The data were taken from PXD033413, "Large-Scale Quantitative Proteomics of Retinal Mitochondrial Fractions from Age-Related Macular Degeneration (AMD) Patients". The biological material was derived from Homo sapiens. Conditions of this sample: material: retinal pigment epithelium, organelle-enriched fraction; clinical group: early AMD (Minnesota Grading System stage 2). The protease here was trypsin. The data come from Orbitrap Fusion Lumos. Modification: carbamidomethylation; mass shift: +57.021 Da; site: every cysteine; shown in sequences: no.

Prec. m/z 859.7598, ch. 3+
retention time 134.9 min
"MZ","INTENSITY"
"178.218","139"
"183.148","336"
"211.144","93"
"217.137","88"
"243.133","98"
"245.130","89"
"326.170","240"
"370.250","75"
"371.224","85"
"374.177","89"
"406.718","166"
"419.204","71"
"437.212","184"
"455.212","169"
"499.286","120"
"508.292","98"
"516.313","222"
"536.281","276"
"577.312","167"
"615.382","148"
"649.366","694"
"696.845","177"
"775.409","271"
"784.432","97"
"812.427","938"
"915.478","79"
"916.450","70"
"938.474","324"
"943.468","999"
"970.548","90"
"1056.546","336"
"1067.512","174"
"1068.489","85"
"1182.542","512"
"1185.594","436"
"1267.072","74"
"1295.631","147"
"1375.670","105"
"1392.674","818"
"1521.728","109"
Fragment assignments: 183.15: int(PI-CO), 211.14: int(PI), 217.14: int(MI-CO), 243.13: int(LE), 245.13: int(MI), 326.17: int(PID), 371.22: y3-NH3, 406.72: b7++, 419.20: b4-H2O, 437.21: b4, 455.21: int(EPID), 499.29: y4-NH3, 516.31: y4, 536.28: b5, 615.38: y5, 649.37: b6, 696.85: y11++, 775.41: y6, 784.43: a7, 812.43: b7, 915.48: a8, 938.47: y7, 943.47: b8, 1056.55: b9, 1067.51: y8, 1182.54: y9, 1185.59: b10, 1295.63: y10, 1392.67: y11, 1521.73: y12
Candidates, best first:
* HGLEVIYMIEPIDEYCVQQLK: 0.99
Theoretical neutral mass: 2576.2655 Da | Matched intensity: 90% | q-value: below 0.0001 | Protein match: Heat shock protein HSP 90-alpha (HSP90AA1, P07900) | Residues: 514-534 | Protein's organism: Homo sapiens | Measured neutral mass: 2576.258 Da